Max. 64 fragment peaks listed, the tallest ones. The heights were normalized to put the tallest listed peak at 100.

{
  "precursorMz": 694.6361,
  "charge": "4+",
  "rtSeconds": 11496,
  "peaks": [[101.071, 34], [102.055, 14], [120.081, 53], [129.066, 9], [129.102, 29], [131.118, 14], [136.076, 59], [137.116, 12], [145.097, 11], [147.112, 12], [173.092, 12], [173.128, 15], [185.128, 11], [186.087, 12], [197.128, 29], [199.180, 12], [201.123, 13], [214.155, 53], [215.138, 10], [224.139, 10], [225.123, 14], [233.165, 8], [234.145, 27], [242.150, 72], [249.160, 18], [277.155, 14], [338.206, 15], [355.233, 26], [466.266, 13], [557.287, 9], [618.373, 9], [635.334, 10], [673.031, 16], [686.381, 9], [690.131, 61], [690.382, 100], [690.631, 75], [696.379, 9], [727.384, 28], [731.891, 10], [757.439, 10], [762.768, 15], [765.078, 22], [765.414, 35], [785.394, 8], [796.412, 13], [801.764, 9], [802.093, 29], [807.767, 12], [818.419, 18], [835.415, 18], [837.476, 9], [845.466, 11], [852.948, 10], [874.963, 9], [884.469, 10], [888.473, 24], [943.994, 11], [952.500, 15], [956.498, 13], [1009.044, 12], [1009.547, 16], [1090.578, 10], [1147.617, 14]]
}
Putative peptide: QLLQLYLQALEKEGSLLSKQEESK
ID confidence: near certain, 99%
Molecular formula: C123H207N31O41
Share of listed intensity explained: 73%
Bonds covered: 13 of 23
Protein: DNA fragmentation factor subunit alpha (DFFA, O00273)
Organism: Homo sapiens
Measured neutral mass: 2774.515 Da
Labelled peaks: 690.382 (precursor-NH3++++); 690.631 (precursor-NH3++++ isotope); 242.150 (b2); 690.131 (precursor-H2O++++); 136.076 (Y immonium); 214.155 (a2); 765.414 (y20+++ isotope); 101.071 (a1); 129.102 (y1-H2O); 727.384 (y19+++); 234.145 (y2); 355.233 (b3); 888.473 (y16++); 765.078 (y20+++); 249.160 (int(LY-CO)); 835.415 (y7); 673.031 (y18+++); 1009.547 (y18++ isotope); 338.206 (b3-NH3); 952.500 (y17++); 173.128 (int(SL-CO)); 102.055 (E immonium); 225.123 (b2-NH3); 277.155 (int(LY)); 466.266 (b4-NH3); 796.412 (y14++); 201.123 (int(SL)); 147.112 (y1); 173.092 (y3-H2O++); 807.767 (y21+++); 1009.044 (y18++); 845.466 (y22+++); 943.994 (y17-NH3++); 185.128 (int(AL)); 224.139 (b2-H2O); 731.891 (y13++); 635.334 (y17+++); 852.948 (y15++); 1090.578 (y19++)

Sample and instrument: The analysed material came from Homo sapiens. Recorded for this sample: material: prostate tissue (FFPE radical prostatectomy); extract: whole cell protein extract, SAX fractionated; method: Super-SILAC spike-in reference, Q Exactive. Protease: trypsin. The experiment used HCD for fragmentation.